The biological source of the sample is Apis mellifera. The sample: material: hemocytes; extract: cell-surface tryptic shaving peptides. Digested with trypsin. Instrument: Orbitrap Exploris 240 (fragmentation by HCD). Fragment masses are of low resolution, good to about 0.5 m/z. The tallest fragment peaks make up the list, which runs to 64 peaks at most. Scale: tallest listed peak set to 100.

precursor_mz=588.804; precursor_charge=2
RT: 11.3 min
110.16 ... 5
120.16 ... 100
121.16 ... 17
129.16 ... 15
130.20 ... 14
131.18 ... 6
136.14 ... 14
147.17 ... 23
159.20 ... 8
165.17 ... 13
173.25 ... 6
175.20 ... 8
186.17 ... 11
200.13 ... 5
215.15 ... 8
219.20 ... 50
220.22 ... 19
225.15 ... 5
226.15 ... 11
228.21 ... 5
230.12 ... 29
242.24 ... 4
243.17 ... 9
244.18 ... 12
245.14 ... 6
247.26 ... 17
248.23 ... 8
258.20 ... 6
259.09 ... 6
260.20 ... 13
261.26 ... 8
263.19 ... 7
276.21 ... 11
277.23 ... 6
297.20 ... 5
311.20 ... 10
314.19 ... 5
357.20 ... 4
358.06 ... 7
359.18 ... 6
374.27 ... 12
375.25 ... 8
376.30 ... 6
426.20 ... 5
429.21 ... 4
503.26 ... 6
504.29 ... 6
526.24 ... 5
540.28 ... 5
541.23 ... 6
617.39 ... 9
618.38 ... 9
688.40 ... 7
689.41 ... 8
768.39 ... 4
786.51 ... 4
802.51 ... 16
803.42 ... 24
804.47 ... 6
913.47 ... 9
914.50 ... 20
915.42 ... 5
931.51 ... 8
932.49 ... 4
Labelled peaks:
147.17,y1 +K
260.20,y2 +L
374.27,y3 +N
503.26,y4 +E
617.39,y5 +N
688.40,y6 +A
802.51,y7 +N
247.26,b2 +VF
375.25,b3 +Q
803.42,b7
129.16,y1-H2O
242.24,y2-H2O
243.17,y2-NH3
913.47,y8-NH3
786.51,b7-NH3
219.20,a2
120.16,F immonium
804.47,b7 isotope
Top hit: VFQNANENLK
Confidence: 99%
Mods: none
Chemical formula: C51H81N15O17
Calculated monoisotopic mass: 1175.5935 Da
Matched intensity: 46%
Bonds covered: 8 of 9
Taxon: Apis mellifera
Neutral mass: 1175.593 Da